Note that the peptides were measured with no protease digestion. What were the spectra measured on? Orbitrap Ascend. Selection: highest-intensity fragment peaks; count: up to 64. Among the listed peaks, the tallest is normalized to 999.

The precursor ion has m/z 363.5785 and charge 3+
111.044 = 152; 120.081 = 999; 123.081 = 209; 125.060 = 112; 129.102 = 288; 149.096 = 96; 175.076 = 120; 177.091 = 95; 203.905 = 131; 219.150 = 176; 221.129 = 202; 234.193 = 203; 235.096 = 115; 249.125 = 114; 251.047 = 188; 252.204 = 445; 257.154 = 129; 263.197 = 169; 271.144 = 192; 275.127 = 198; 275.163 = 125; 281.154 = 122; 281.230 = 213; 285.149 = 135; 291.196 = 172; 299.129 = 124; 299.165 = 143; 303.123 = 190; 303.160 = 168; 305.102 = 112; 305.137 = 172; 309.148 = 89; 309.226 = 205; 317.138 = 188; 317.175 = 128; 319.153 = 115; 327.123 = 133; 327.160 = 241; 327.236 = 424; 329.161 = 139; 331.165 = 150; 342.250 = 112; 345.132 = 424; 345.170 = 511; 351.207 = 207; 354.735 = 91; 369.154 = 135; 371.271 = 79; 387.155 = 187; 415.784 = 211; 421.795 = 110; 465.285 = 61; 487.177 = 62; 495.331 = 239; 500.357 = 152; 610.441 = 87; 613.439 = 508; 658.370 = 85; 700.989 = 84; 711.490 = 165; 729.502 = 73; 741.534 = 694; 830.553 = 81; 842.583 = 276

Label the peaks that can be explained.
y4 (500.357), y5 +I (613.439), y6 +K (741.534), y6^2+ (371.271), y7 +T (842.583), y7^2+ (421.795), y8^2+ +F (495.331), a2 (219.150), F immonium (120.081)

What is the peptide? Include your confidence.
1. VFTKIRLVL (confidence 0.90)
2. FTVKLRLLV (confidence 0.10)
The fragments do not clearly separate these candidates.

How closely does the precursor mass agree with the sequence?
The expected m/z is 363.5779, making the error +1.8 ppm.

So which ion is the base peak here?
The ion at m/z 120.081 is F immonium, corresponding to the immonium ion of phenylalanine.